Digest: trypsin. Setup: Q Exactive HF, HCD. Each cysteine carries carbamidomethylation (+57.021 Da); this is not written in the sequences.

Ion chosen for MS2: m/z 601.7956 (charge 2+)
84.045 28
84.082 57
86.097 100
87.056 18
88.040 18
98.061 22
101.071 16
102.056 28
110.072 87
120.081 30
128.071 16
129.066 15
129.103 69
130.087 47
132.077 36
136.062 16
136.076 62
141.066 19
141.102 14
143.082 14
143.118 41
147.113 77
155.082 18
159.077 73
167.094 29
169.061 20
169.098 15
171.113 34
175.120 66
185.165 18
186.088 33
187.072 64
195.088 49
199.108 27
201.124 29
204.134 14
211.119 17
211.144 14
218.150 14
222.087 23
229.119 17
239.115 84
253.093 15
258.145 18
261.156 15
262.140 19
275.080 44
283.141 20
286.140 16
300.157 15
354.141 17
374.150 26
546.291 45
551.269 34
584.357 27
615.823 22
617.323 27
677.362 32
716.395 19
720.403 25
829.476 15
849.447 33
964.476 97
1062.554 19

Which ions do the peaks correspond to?
175.120 -> y1 +R, 720.403 -> y6, 849.447 -> y7 +E, 964.476 -> y8 +D, 551.269 -> y9^2 +H, 239.115 -> b2 +TH, 354.141 -> b3 +D, 211.119 -> a2, 300.157 -> internal EAV, 84.045 -> Imm-E-H2O, 88.040 -> Imm-D, 102.056 -> Imm-E, 110.072 -> Imm-H, 120.081 -> Imm-F

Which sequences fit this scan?
THDEAVEVFR (high, 99%)

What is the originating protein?
Mitochondrial scaffolding protein 1 (mics-1, Q22638, Caenorhabditis elegans), residues 111 to 120.